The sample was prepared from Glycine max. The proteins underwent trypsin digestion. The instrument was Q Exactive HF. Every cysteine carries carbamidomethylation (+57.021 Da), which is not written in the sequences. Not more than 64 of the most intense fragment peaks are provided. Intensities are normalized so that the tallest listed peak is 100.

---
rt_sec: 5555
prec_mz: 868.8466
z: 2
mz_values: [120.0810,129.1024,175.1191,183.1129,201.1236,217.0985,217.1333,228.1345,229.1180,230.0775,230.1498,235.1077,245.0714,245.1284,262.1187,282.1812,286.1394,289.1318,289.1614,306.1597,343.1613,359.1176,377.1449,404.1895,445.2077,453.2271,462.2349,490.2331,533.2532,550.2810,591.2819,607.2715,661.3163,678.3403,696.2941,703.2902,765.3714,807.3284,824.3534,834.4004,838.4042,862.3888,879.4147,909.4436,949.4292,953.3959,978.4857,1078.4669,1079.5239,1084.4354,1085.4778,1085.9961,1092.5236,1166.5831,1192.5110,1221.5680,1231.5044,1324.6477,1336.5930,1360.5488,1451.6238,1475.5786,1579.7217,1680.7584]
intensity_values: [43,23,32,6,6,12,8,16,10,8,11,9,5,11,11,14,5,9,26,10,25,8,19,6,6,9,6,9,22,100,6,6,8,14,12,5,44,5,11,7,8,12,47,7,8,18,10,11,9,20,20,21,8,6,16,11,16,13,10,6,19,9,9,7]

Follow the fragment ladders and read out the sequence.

Charge 2+ and m/z 868.8466 put the neutral mass of the precursor at 1735.679 Da.

y series (read from the C-terminus; start 19.018, water plus a proton):
y1 175.1191: +156.1013 = R
y2 289.1614: +114.0423 = N
y3 404.1895: +115.0281 = D
y5 696.2941: +292.1046 = a gap that could be E + Y
y6 824.3534: +128.0593 = Q
y7 953.3959: +129.0425 = E
y8 1084.4354: +131.0395 = M
y9 1231.5044: +147.0690 = F
y10 1360.5488: +129.0444 = E
y11 1475.5786: +115.0298 = D
Last y ion to whole peptide (MH+): 261.11 = a gap that could be F + N

Stepping through the b ions from the N-terminus, beginning from a proton (1.007):
b2 262.1187: +261.1114 = a gap that could be F + N
b3 377.1449: +115.0262 = D

Sequence with mass gaps: [261.1114 Da]DEFMEQ[292.1046 Da]DNR.

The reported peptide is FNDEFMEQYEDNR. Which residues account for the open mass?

FN weighs 261.111, for the gap of 261.1114.
YE weighs 292.106, for the gap of 292.1046.
Peptide mass: 1735.678 Da (calculated).

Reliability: near certain
Assignments:
120.0810: imm F
175.1191: y1
262.1187: b2
289.1614: y2
359.1176: internal NDE
377.1449: b3
404.1895: y3
696.2941: y5
807.3284: y6-NH3
824.3534: y6
953.3959: y7
1084.4354: y8
1231.5044: y9
1360.5488: y10
1475.5786: y11